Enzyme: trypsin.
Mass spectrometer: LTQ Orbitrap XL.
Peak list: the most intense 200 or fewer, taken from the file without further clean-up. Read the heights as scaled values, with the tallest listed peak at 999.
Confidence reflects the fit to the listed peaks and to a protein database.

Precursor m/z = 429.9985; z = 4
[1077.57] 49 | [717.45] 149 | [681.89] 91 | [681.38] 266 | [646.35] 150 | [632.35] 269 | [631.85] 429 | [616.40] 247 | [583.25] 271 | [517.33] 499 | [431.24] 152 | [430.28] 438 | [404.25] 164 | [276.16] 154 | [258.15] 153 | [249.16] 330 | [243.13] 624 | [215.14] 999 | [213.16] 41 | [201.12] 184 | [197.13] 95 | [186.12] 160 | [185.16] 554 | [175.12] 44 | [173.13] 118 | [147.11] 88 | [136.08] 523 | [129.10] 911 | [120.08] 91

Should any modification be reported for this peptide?
None.

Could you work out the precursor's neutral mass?
Computed: 1715.965 Da. Method: (m/z − 1.00728) × 4.

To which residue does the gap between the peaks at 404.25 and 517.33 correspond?
The difference is 113.08, which corresponds to leucine or isoleucine (L/I), residue mass 113.08.

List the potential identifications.
IELVGKDGSTTVLKEK, secure, 99%

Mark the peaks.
[(147.11, "y1"), (276.16, "y2"), (404.25, "y3"), (517.33, "y4"), (616.40, "y5"), (717.45, "y6"), (1077.57, "y10"), (631.85, "y12++"), (681.38, "y13++"), (243.13, "b2"), (129.10, "y1-H2O"), (258.15, "y2-H2O"), (215.14, "a2"), (173.13, "TV-CO internal"), (185.16, "LV-CO internal"), (186.12, "GK internal"), (201.12, "TV internal"), (213.16, "LV internal"), (681.89, "y13++ M+1")]